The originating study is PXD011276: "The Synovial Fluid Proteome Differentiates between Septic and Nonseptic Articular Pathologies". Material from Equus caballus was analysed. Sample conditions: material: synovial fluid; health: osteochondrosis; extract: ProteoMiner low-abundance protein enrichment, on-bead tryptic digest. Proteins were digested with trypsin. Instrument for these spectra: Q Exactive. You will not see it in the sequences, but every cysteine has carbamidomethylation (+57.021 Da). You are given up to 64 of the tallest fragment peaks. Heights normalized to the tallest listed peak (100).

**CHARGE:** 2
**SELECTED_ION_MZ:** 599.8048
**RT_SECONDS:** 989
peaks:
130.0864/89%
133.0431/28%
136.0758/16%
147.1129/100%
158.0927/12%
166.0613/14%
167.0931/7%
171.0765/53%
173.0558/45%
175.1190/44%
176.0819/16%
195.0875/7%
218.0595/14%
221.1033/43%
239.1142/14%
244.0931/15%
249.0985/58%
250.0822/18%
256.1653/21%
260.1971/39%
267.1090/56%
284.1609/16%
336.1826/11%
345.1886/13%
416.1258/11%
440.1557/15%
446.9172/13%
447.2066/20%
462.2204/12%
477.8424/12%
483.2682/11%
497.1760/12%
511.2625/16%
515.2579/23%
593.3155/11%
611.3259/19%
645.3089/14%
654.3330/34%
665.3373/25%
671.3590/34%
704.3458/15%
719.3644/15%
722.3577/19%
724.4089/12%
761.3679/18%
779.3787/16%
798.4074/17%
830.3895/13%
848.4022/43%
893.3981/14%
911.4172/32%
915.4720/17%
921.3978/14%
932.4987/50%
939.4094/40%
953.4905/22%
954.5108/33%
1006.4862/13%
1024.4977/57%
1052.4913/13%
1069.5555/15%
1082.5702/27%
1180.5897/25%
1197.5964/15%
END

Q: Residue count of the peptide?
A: Peptide length = 10 residues.

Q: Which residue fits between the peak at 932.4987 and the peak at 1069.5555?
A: Observed 137.0568, residue mass 137.0589, matched to histidine (H).

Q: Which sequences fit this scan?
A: EHGRLEGCLK
Estimated confidence: 0.99

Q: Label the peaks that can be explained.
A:
147.11 y1+
130.09 y1-NH3+
249.10 b2-H2O+
1024.50 a9+
267.11 b2+
932.50 y8+
939.41 b8+
260.20 y2+
911.42 a8+
133.04 imm. C(cam)
722.36 b6+
761.37 b7-H2O+
915.47 y8-NH3+
779.38 b7+
704.35 b6-H2O+
1069.56 y9+
921.40 b8-H2O+
239.11 a2+
1052.49 b9+
462.22 b4-H2O+
593.32 b5+